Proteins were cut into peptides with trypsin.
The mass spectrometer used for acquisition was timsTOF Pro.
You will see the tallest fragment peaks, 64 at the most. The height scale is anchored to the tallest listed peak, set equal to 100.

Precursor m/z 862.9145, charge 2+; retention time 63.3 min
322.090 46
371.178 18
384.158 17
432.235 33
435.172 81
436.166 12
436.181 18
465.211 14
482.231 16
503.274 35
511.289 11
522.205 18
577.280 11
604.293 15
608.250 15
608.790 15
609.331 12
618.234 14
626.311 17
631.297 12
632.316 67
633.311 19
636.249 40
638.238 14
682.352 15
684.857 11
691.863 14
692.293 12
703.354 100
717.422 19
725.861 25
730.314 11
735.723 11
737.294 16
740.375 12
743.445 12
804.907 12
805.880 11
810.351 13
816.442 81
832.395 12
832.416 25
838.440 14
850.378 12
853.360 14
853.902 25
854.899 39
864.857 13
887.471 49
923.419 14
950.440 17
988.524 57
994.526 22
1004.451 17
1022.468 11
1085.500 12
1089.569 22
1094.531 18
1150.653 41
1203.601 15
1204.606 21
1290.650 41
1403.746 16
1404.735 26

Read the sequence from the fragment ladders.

Precursor (2+) at m/z 862.9145: neutral mass 1723.814 Da.

y ions in order from the C-terminus, measured from water plus a proton (19.018):
y ion 432.235: +413.217 = an open gap
y ion 503.274: +71.039 = A
y ion 632.316: +129.042 = E
y ion 703.354: +71.038 = A
y ion 816.442: +113.088 = L/I
y ion 887.471: +71.029 = A
y ion 988.524: +101.053 = T
y ion 1089.569: +101.045 = T
y ion 1290.650: +201.081 = maybe N + S; order not shown
Whole peptide (MH+) minus the last y ion: 434.17 = an open gap

We read the b series from the N-terminus, starting from a proton (1.007):
b2 322.090: +321.083 = maybe C(+71.04) + M(+15.99); order not shown
b3 435.172: +113.082 = L/I
b4 522.205: +87.033 = S
b5 636.249: +114.044 = N
b6 737.294: +101.045 = T
b ion 1022.468: +285.174 = an open gap

Together the steps give <gap 321.083>LSNTTALAEA<gap 413.217>, with each open stretch written as its mass. L stands for leucine or isoleucine, which have the same mass.

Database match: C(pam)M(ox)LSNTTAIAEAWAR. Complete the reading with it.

321.083 = C(pam)M(ox) (calculated 321.082)
413.217 = WAR (calculated 413.218)
Whole peptide: calculated 1723.802 Da, measured 1723.814.

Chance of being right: 0.99
Peaks accounted for:
  322.090 b2
  371.178 b3-CH4SO
  432.235 y3
  435.172 b3
  503.274 y4
  522.205 b4
  608.250 a5
  618.234 b5-H2O
  632.316 y5
  636.249 b5
  703.354 y6
  737.294 b6
  816.442 y7
  853.902 p-H2O(2+)
  887.471 y8
  988.524 y9
  1004.451 b9-H2O
  1022.468 b9
  1089.569 y10
  1290.650 y12